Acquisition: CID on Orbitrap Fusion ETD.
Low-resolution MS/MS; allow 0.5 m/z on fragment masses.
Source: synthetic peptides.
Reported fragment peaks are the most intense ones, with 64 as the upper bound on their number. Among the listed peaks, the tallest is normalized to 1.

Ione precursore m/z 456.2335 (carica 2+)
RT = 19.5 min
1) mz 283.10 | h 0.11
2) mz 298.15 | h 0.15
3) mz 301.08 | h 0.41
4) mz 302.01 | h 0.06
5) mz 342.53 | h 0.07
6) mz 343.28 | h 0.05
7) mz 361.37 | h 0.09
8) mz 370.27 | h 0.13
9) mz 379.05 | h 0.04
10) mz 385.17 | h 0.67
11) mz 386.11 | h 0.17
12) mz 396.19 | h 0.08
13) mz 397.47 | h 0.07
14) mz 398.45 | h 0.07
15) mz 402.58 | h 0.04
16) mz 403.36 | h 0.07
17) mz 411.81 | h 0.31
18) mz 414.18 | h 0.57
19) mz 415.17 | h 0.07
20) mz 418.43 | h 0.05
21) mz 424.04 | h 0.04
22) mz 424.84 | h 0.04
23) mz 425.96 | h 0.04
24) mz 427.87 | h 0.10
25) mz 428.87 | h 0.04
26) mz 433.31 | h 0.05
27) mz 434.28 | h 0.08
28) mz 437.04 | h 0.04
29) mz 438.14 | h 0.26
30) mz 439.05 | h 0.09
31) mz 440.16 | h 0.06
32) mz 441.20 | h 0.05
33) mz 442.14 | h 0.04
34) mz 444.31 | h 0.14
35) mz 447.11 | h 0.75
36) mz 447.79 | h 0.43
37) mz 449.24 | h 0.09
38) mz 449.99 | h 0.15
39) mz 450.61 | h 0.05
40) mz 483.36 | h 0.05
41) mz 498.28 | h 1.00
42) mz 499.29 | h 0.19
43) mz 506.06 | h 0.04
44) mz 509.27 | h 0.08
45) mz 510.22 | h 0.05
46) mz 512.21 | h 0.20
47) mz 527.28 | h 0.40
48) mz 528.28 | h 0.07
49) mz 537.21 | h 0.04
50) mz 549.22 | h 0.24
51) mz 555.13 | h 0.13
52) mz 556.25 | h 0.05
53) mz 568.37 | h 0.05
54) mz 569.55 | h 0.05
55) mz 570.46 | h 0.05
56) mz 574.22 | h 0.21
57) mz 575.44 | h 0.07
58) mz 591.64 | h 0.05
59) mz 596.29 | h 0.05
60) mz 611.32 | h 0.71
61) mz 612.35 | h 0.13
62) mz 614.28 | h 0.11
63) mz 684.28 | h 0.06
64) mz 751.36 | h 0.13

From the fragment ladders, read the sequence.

A neutral mass of 910.452 Da follows from the precursor at m/z 456.2335 with charge 2+.

The y series is read from the C-terminus and starts from water plus a proton (19.018):
y ion 298.15: +279.13 = residues left unassigned
y ion 385.17: +87.02 = S
y ion 498.28: +113.11 = L/I
y ion 611.32: +113.04 = L/I
Remaining mass between the last y ion and MH+: 300.14 = a gap (could be H + Y, or N + W, in either order)

b ladder from the N-terminus, baseline proton = 1.007:
b ion 301.08: +300.07 = a gap (could be H + Y, or N + W, in either order)
b ion 414.18: +113.10 = L/I
b ion 527.28: +113.10 = L/I
b ion 614.28: +87.00 = S
b ion 751.36: +137.08 = H
Subtracting water and the last b ion from MH+: 142.09 = maybe A + A

Sequence with mass gaps: [gap 300.07]LLSH[gap 142.09]. L stands for leucine or isoleucine, which have the same mass.

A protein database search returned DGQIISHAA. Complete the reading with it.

DGQ accounts for the 300.07 gap (calc. 300.107).
AA accounts for the 142.09 gap (calc. 142.074).
Whole peptide: calculated 910.451 Da, measured 910.452.

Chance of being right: 99%
Annotated peaks:
498.28,y(5)
447.11,parent-H2O++
611.32,y(6)
385.17,y(4)
414.18,b(4)
301.08,b(3)
527.28,b(5)
411.81,b(8)++
499.29,y(5) M+1
386.11,y(4) M+1
298.15,y(3)
370.27,y(7)++
612.35,y(6) M+1
751.36,b(7)
614.28,b(6)
283.10,b(3)-H2O
509.27,b(5)-H2O
396.19,b(4)-H2O
415.17,b(4) M+1
528.28,b(5) M+1
596.29,b(6)-H2O